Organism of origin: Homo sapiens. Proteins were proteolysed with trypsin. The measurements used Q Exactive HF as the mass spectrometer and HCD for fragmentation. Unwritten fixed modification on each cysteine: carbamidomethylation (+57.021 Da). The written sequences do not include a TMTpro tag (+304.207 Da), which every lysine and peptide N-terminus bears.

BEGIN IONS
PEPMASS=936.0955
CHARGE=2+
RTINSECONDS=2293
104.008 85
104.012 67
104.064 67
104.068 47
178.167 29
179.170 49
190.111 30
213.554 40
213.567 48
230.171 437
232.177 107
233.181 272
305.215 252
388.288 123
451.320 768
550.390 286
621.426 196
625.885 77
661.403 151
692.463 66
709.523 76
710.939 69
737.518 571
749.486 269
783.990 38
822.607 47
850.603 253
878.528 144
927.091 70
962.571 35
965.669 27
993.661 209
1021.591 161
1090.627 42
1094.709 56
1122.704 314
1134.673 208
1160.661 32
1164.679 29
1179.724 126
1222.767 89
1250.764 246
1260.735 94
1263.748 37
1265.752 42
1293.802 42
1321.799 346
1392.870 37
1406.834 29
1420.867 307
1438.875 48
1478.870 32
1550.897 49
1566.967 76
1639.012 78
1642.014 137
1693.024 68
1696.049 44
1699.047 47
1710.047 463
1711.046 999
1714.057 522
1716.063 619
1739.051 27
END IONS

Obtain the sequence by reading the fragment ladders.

The precursor ion (m/z 936.0955, charge 2+) has a neutral mass of 1870.176 Da.

The y-ion series, read from the C-terminus, with a start of 19.018 (water plus a proton):
y1 451.320: +432.302 = K(+304.21)
y2 550.390: +99.070 = V
y3 621.426: +71.036 = A
y4 692.463: +71.037 = A
y5 749.486: +57.023 = G
y6 878.528: +129.042 = E
y7 1021.591: +143.063 = E(+14.02)
y8 1134.673: +113.082 = L/I
From the end of the y ladder to the whole peptide (MH+): 736.51 = K(+304.21) with the terminal +304.21

Reading the b ions from the N-terminus, with a proton (1.007) as the start:
b1 737.518: +736.511 = K(+304.21) with the terminal +304.21
b2 850.603: +113.085 = L/I
b3 993.661: +143.058 = E(+14.02)
b4 1122.704: +129.043 = E
b5 1179.724: +57.020 = G
b6 1250.764: +71.040 = A
b7 1321.799: +71.035 = A
b8 1420.867: +99.068 = V
Delta mass, final b ion to full peptide (MH+ minus water): 432.31 = K(+304.21)

The peptide assignment is KLE[Methyl]EGAAVK, for which the calculated mass is 1870.171 Da. The ladders do not distinguish L from I.

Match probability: 0.90
Matched peaks: {"305.22": "tag ion", "451.32": "y_1", "550.39": "y_2", "621.43": "y_3", "625.89": "b_6(2+)", "661.40": "b_7(2+)", "692.46": "y_4", "709.52": "a_1", "710.94": "b_8(2+)", "737.52": "b_1", "749.49": "y_5", "822.61": "a_2", "850.60": "b_2", "878.53": "y_6", "927.09": "precursor-H2O(2+)", "965.67": "a_3", "993.66": "b_3", "1021.59": "y_7", "1094.71": "a_4", "1122.70": "b_4", "1134.67": "y_8", "1179.72": "b_5", "1222.77": "a_6", "1250.76": "b_6", "1293.80": "a_7", "1321.80": "b_7", "1392.87": "a_8", "1420.87": "b_8"}